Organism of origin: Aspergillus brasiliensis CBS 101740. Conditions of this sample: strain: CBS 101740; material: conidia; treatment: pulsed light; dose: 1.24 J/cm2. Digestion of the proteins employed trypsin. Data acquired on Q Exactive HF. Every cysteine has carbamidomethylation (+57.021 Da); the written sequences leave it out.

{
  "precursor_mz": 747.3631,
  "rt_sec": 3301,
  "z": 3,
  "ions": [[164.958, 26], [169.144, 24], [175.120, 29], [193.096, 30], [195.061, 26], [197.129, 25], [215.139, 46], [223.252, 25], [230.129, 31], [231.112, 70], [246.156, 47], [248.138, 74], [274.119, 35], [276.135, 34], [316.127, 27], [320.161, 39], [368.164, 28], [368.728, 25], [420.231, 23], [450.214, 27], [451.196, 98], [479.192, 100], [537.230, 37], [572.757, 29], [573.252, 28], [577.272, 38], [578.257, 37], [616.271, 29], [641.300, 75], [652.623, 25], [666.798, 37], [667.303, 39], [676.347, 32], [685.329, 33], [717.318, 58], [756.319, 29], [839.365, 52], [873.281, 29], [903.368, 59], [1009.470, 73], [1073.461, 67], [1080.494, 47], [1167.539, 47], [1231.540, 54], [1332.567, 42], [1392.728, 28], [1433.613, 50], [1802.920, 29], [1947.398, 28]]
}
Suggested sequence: QFGYVVLTTSAGIM(+15.99)DHEEAR
How sure: 0.99
Mods: oxidation on M14 | Monoisotopic mass: 2239.0579 Da | Precursor mass error: +4.3 ppm | Intensity explained: 65% | Bond coverage: 11 of 19 | Protein's organism: Aspergillus brasiliensis | Residues whose order the peaks leave open: Q1-F2, G3-L7, G12-I13, H16-E18
Annotated peaks:
ion	m/z
b4-NH3	479.192
y5	641.300
a2	248.138
y9-CH4SO	1009.470
y9	1073.461
y7	903.368
y13²⁺	717.318
y11	1231.540
y7-CH4SO	839.365
y13	1433.613
y2	246.156
y11-CH4SO	1167.539
int LT	215.139
y12	1332.567
y12²⁺ M+1	667.303
int GYV	320.161
b5-H2O	577.272
y12²⁺	666.798
b5-NH3	578.257
y9²⁺	537.230
b2	276.135
b6-H2O	676.347
y11²⁺	616.271
y1	175.120
y6	756.319
y10²⁺	572.757
b3-NH3	316.127
int LT-H2O	197.129